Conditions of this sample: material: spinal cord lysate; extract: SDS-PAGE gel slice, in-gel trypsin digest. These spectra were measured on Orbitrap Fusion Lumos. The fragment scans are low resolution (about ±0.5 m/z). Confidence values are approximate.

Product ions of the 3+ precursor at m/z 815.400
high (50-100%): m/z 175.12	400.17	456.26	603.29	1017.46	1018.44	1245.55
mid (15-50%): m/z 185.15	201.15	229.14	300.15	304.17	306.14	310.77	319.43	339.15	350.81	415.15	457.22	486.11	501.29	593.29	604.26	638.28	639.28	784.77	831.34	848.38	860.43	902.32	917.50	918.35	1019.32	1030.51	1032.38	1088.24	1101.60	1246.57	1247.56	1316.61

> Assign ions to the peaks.
603.29 = b5, 1017.46 = b9, 175.12 = y1, 400.17 = y3, 1245.55 = b11, 456.26 = b4, 1018.44 = b9 M+1, 501.29 = y4, 638.28 = y5, 848.38 = y7, 1246.57 = b11 M+1, 831.34 = b7, 350.81 = b6++, 604.26 = b5 M+1, 917.50 = y8-H3PO4, 1316.61 = b12, 1101.60 = y10-H3PO4, 1030.51 = y9-H3PO4, 639.28 = y5 M+1, 902.32 = b8

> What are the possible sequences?
* RGIEFPMADLDALS(+79.97)PIHTPQR (99%)

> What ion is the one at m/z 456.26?
m/z 456.26 corresponds to b4, i.e. the first 4 residues (RGIE), charge 1+.

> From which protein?
TOM1-like protein 2 (Tom1l2, Q5SRX1), residues 147 to 167.